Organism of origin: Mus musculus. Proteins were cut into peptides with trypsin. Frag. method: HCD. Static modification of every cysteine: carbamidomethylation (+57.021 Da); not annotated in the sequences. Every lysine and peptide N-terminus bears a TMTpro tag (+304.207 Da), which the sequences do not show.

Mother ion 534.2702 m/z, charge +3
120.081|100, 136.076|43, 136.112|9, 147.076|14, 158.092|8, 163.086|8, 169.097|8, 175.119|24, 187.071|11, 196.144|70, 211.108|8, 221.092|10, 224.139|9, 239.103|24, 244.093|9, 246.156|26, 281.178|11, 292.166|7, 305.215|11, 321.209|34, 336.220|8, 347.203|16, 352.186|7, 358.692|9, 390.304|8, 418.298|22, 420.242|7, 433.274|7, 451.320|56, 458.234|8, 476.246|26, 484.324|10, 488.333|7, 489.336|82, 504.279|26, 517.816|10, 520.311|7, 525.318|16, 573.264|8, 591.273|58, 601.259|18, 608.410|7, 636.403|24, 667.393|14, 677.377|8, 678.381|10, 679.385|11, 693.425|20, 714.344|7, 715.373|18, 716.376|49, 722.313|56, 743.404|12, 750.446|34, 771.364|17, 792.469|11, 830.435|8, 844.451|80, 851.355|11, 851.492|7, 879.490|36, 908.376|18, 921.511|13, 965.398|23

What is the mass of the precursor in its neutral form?
Applying (m/z − 1.00728) × 3 yields 1599.789 Da.

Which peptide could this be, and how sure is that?
IAFGGEMDEATR
Est. probability: 99%

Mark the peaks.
{"175.119": "y1", "347.203": "y3", "476.246": "y4", "591.273": "y5", "722.313": "y6", "851.355": "y7", "908.376": "y8", "965.398": "y9", "418.298": "b1", "489.336": "b2", "636.403": "b3", "693.425": "b4", "750.446": "b5", "879.490": "b6", "158.092": "y1-17", "458.234": "y4-18", "573.264": "y5-18", "390.304": "a1", "608.410": "a3", "851.492": "a6", "187.071": "internal-GE", "244.093": "internal-GGE", "120.081": "F immonium", "305.215": "tag ion"}

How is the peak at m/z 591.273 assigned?
m/z 591.273 is identified as y5, representing the last 5 residues (DEATR), charge 1+.